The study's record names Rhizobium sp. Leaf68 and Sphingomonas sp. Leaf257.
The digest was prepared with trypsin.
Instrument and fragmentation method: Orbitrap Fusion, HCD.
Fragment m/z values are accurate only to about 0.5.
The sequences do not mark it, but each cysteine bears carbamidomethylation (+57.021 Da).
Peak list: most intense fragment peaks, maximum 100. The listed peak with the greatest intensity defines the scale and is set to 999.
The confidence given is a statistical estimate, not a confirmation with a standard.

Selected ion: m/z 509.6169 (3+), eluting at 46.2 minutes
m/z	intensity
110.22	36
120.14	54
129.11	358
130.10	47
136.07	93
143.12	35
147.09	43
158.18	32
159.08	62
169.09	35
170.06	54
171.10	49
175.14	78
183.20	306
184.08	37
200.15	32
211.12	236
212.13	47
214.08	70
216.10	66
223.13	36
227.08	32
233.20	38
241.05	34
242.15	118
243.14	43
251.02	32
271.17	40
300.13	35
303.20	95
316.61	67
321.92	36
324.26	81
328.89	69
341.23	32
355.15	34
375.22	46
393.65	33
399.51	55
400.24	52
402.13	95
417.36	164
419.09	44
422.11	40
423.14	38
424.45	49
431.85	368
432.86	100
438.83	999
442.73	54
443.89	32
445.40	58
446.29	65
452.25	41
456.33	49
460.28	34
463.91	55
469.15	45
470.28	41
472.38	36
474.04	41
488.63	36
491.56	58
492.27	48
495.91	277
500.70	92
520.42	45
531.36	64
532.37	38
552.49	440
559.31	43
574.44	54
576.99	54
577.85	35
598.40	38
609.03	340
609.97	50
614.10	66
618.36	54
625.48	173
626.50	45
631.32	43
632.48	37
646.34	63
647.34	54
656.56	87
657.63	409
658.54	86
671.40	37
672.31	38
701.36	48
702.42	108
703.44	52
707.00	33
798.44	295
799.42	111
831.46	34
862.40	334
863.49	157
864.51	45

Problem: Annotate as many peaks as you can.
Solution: {"y1": 175.14, "y3": 303.20, "y4": 402.13, "y5": 531.36, "y6": 618.36, "y8": 862.40, "y8²⁺": 431.85, "y9²⁺": 495.91, "y10²⁺": 552.49, "y11²⁺": 609.03, "y12²⁺": 657.63, "y12³⁺": 438.83, "b7-H2O²⁺": 324.26, "y8 iso1": 863.49}

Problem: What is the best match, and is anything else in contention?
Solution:
1. GGVPLLKPM[+15.9949]SEVAGR - 0.99

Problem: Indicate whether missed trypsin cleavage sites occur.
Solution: No missed cleavages.

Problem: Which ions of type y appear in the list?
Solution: y1, y3, y4, y5, y6, y8, y9, y10, y11 and y12.